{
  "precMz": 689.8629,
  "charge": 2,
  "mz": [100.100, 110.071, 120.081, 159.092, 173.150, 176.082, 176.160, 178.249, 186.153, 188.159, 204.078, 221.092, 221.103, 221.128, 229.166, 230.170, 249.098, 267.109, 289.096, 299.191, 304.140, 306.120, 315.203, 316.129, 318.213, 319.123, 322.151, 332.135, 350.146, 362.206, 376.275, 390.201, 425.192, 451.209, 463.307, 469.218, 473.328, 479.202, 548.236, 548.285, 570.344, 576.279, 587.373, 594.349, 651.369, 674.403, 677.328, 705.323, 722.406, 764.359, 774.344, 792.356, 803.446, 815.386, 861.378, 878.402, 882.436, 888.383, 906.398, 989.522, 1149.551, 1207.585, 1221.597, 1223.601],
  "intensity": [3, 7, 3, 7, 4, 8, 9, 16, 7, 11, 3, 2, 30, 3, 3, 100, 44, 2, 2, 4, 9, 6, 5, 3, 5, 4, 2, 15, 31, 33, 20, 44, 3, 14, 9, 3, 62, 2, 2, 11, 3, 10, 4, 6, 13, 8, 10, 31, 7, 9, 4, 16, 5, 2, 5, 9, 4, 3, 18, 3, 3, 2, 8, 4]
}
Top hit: [TMT6plex]-C[Carbamidomethyl]WESNPK[TMT6plex] (secure, 99%)
Modifications: a TMT 6/10/11-plex tag on the N-terminus, carbamidomethylation on C1 and a TMT 6/10/11-plex tag on K7 | Theoretical neutral mass: 1377.7117 Da | Precursor mass error: -0.3 ppm | Bonds covered: 6 of 6 | Protein: Beta-hexosaminidase subunit beta (HEXB, P07686) | Position in protein: 360-366 | Species: Homo sapiens | Observed mass: 1377.711 Da
Fragment assignments:
376.28 y1
473.33 y2
587.37 y3
674.40 y4
803.45 y5
989.52 y6
390.20 b1
576.28 b2
705.32 b3
792.36 b4
906.40 b5
570.34 y3-NH3
774.34 b4-H2O
888.38 b5-H2O
362.21 a1
548.29 a2
677.33 a3
764.36 a4
878.40 a5
159.09 imm(W)
230.17 intact tag

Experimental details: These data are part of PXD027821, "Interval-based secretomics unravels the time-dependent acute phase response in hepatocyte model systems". The sample is from Homo sapiens. Recorded for this sample: material: secretome (cell culture supernatant). Enzyme: trypsin. Instrument of acquisition: Q Exactive.